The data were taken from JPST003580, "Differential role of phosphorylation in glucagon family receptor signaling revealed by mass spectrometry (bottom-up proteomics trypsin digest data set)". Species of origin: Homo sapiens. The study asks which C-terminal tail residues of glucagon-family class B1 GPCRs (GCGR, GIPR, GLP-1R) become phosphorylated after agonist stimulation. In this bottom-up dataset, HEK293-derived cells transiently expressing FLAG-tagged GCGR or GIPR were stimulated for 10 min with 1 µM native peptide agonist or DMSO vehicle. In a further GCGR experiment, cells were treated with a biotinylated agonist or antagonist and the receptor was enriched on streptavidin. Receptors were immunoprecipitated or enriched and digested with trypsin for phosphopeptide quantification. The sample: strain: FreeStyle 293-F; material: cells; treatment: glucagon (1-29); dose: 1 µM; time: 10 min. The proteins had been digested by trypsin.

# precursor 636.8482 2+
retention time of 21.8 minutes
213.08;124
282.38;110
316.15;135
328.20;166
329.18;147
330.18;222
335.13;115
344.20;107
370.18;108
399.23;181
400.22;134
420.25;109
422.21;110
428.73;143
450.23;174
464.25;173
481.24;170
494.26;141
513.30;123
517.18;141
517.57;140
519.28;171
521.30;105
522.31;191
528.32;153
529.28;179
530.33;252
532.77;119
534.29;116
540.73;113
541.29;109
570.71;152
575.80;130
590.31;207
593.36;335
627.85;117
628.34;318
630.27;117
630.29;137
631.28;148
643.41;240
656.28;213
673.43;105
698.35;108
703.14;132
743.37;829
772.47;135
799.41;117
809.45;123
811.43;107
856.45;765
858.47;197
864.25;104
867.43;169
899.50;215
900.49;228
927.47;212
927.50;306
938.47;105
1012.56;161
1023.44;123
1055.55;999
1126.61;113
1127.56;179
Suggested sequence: [Carbamidomethyl]-ASREEILAQAK
Match confidence: toss-up, 60%
Could also be: ASRE[Carbamidomethyl]EILAQAK (long shot, 5%)
The site of the modification is ambiguous.
Fragment assignments (first sequence): 530.33 y5; 643.41 y6 +I; 630.29 b5; 743.37 b6 +I; 856.45 b7 +L; 428.73 b7^2; 464.25 b8^2 +A; 1055.55 b9 +Q; 328.20 y3-H2O; 329.18 y3-NH3; 400.22 y4-NH3; 513.30 y5-NH3; 1126.61 y10-H2O; 519.28 b9-H2O^2; 344.20 a3; 627.85 parent-H2O^2; 628.34 parent-NH3^2